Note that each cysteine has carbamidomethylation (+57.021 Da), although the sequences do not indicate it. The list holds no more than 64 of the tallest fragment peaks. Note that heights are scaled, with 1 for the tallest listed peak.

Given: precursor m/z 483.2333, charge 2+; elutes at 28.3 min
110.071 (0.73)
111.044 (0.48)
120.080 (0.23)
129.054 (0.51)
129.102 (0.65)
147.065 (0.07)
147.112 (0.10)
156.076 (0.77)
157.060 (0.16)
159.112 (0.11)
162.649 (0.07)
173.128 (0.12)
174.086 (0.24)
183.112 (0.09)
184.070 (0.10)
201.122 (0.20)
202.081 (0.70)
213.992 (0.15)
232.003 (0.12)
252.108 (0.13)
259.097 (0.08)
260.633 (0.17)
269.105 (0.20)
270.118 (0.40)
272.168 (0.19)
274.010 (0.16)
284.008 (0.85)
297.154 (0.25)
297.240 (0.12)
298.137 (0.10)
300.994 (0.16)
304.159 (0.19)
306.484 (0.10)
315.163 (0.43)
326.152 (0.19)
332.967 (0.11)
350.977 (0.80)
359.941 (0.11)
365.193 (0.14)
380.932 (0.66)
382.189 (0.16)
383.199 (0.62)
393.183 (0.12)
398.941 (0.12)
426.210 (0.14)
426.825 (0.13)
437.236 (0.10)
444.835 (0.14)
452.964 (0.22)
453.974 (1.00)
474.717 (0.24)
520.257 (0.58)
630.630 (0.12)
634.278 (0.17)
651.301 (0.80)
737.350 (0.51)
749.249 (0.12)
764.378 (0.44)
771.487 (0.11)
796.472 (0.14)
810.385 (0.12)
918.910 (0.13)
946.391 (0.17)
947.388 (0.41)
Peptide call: NSIMHLNH, 99%
Elemental formula: C40H64N14O12S; Error: -2.9 ppm; Cleavages seen: 7 of 7; Protein's organism: Homo sapiens; Measured neutral mass: 964.452 Da; Stretches of unproven order: none
Peak assignments:
  651.301 y5+
  156.076 y1+
  110.071 immonium H
  202.081 b2+
  383.199 y3+
  520.257 y4+
  764.378 y6+
  315.163 b3+
  270.118 y2+
  297.154 b3-H2O+
  474.717 precursor-NH3++
  174.086 a2+
  269.105 internal MH
  201.122 internal SI
  326.152 y5++
  634.278 y5-NH3+
  260.633 y4++
  382.189 internal IMH
  426.210 y7++
  365.193 y3-H2O+
  252.108 y2-H2O+
  173.128 internal SI-CO
  810.385 b7+
  184.070 b2-H2O+
  298.137 b3-NH3+
  183.112 internal SI-H2O

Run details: Taxon: Homo sapiens. Fragmentation mode: HCD.